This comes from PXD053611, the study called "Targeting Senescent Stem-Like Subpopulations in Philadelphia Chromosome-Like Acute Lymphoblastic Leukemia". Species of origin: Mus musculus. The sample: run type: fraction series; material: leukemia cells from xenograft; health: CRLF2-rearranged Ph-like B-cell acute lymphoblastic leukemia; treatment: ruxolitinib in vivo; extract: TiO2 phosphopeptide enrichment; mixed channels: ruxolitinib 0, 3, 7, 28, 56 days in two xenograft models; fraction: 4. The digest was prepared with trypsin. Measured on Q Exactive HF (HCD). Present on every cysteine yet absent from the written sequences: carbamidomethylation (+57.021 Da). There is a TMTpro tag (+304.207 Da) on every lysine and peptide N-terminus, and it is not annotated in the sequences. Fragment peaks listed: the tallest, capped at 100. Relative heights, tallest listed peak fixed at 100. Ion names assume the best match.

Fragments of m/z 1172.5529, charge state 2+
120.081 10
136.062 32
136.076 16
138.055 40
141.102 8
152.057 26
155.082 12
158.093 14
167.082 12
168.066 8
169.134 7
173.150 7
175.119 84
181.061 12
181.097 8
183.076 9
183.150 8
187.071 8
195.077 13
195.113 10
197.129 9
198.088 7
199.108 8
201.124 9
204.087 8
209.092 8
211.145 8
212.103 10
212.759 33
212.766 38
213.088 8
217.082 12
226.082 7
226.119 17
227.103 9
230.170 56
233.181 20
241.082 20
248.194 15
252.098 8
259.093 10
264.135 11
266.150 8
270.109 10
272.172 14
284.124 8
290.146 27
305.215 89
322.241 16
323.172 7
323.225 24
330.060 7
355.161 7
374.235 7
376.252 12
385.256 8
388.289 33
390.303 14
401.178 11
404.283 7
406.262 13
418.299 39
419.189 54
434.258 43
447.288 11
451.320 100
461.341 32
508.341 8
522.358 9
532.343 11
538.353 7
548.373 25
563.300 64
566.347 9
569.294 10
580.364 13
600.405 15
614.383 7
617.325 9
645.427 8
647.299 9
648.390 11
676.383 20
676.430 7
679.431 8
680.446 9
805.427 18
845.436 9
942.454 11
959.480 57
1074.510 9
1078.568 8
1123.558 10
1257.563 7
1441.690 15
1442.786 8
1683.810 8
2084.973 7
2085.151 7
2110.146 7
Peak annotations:
158.09 y1-NH3
175.12 y1
290.15 y2
305.22 whole tag
401.18 y3-H2O
406.26 a1
419.19 y3
434.26 b1
563.30 b2
647.30 y5
648.39 a3
676.38 b3
805.43 b4
845.44 y7
942.45 y8-NH3
959.48 y8
1074.51 y9
1123.56 parent-H3PO4 2+
1441.69 y13-H3PO4
1683.81 y15-H3PO4
Candidate sequences:
- EEIEAS[+79.9663]NIDNVVLDEDR: high, 99%
Formula: C88[13C]7H156N23[15N]2O41P; Calculated mass: 2343.0804 Da; Precursor error: +4.6 ppm; Explained intensity: 34%; From protein: Transcription elongation factor SPT5 (Supt5h, O55201); Position in protein: 101-117; Precursor neutral mass: 2343.091 Da; Residues the ladder does not order: A5-I8, L13-D14